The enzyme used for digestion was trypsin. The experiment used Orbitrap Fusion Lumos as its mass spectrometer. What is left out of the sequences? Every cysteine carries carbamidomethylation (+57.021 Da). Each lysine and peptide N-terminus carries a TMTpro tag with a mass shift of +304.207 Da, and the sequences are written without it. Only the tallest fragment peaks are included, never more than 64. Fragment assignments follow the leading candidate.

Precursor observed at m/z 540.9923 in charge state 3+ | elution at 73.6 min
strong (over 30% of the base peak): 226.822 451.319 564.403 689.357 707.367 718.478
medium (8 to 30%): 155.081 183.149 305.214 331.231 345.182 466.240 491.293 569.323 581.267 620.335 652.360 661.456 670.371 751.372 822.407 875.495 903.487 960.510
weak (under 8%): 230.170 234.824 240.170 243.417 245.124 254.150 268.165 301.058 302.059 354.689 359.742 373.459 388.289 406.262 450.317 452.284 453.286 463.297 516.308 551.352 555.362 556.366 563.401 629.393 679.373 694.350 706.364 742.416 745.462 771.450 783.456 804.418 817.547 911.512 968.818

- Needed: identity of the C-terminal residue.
  That is lysine (K).

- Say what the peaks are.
  451.32 = y1+; 564.40 = y2+; 661.46 = y3+; 331.23 = y3++; 718.48 = y4+; 359.74 = y4++; 817.55 = y5+; 491.29 = b1+; 620.34 = b2+; 707.37 = b3+; 804.42 = b4+; 903.49 = b5+; 960.51 = b6+; 689.36 = b3-H2O+; 463.30 = a1+; 679.37 = a3+; 875.50 = a5+; 155.08 = GP internal; 254.15 = PVG internal; 268.17 = GPI internal; 305.21 = intact tag

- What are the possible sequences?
  * WESPVGPIK (0.99)

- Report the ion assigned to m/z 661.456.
  The ion observed at m/z 661.456 is y3+. It represents the last 3 residues (PIK), charge 1+.